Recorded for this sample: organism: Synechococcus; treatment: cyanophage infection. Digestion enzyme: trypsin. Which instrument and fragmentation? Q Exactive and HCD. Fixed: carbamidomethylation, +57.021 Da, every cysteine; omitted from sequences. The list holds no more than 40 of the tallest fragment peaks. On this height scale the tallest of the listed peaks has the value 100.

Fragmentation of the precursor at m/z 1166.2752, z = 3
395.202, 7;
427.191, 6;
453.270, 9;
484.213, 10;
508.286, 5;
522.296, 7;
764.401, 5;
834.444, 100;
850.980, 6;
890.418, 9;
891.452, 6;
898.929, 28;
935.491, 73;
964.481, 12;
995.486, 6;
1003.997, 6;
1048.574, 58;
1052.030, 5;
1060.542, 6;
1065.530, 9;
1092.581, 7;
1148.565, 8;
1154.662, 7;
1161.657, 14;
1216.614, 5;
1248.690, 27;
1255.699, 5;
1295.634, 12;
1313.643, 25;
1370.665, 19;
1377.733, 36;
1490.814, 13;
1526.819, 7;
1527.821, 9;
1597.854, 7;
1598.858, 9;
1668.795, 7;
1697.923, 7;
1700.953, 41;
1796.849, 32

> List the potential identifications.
{"VLTHAGANAETTFGPSNQPLIESLLTPTQLYGR": "99%"}

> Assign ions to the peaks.
y(3): 395.202
y(4): 508.286
y(7): 834.444
y(8): 935.491
y(9): 1048.574
y(10): 1161.657
y(11): 1248.690
y(12): 1377.733
y(13): 1490.814
y(15): 1700.953
y(15)++: 850.980
y(20)++: 1092.581
b(5): 522.296
b(8): 764.401
b(10): 964.481
b(11): 1065.530
b(13): 1313.643
b(14): 1370.665
b(17): 1668.795
b(18): 1796.849
b(18)++: 898.929
b(20)++: 1003.997
b(21)++: 1060.542
b(12)-H2O: 1148.565
b(13)-H2O: 1295.634
b(18)-NH3++: 890.418
b(20)-NH3++: 995.486
b(21)-NH3++: 1052.030
b(24)-NH3++: 1216.614
int. PSNQ: 427.191
int. PLIE: 453.270